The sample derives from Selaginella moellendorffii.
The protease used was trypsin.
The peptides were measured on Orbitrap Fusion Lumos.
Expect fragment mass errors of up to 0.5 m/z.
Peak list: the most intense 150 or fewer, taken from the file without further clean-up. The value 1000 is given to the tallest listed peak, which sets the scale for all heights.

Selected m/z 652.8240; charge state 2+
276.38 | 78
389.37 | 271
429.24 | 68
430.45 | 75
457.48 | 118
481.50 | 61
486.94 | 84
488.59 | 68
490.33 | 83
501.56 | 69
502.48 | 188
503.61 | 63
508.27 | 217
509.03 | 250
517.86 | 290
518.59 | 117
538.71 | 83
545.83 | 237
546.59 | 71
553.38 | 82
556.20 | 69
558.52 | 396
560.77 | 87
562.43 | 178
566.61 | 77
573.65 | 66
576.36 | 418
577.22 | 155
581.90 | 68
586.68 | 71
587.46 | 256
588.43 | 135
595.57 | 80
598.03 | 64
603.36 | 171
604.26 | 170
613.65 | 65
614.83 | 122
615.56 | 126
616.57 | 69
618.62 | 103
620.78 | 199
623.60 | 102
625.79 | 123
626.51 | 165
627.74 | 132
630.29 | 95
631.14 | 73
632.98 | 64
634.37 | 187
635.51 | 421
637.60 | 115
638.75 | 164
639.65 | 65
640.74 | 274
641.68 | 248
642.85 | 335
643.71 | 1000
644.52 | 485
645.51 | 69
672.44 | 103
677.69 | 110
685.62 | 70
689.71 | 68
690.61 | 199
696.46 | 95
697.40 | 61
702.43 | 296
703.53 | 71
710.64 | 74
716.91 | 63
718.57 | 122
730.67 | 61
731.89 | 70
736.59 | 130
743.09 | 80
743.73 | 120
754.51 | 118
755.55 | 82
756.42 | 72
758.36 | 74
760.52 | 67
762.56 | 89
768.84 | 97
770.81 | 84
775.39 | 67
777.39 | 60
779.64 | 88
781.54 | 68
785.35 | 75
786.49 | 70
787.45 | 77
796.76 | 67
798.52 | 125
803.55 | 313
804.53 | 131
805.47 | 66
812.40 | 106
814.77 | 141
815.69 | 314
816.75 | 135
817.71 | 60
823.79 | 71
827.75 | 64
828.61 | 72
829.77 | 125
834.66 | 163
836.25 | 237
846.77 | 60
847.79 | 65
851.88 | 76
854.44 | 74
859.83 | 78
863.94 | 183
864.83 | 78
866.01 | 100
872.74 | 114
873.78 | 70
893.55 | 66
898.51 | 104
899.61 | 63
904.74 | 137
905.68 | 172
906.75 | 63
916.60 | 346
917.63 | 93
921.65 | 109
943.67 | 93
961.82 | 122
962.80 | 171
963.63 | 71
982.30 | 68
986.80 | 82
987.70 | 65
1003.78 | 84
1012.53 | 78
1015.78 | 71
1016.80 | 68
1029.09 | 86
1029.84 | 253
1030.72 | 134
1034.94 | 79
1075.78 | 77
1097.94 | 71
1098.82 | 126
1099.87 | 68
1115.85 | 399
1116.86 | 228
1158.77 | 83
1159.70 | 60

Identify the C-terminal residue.
K (lysine).

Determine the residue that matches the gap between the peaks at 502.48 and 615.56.
A gap of 113.08 fits leucine or isoleucine (L/I), residue mass 113.08.

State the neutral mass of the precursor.
It is 1303.633 Da, since (m/z − 1.00728) × 2 gives that value.

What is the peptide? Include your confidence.
[Acetyl]-M[Oxidation]ENEQLLLEK
Certainty: 0.99

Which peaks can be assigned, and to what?
276.38 -> y(2), 389.37 -> y(3), 502.48 -> y(4), 503.61 -> y(4) 13C, 558.52 -> y(9)^2, 562.43 -> b(4), 615.56 -> y(5), 643.71 -> parent-H2O^2, 672.44 -> b(5)-H2O, 743.73 -> y(6), 803.55 -> b(6), 804.53 -> b(6) 13C, 872.74 -> y(7), 873.78 -> y(7) 13C, 898.51 -> b(7)-H2O, 916.60 -> b(7), 917.63 -> b(7) 13C, 986.80 -> y(8), 987.70 -> y(8) 13C, 1029.84 -> b(8), 1030.72 -> b(8) 13C, 1115.85 -> y(9), 1116.86 -> y(9) 13C, 1158.77 -> b(9), 1159.70 -> b(9) 13C

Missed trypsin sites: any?
Missed sites: 0.

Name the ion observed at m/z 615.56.
m/z 615.56 is labelled y(5), which refers to the last 5 residues (LLLEK), charge 1+.

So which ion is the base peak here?
m/z 643.71 is assigned as parent-H2O^2, that is, the whole peptide after loss of water.

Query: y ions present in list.
y2, y3, y4, y5, y6, y7, y8 and y9.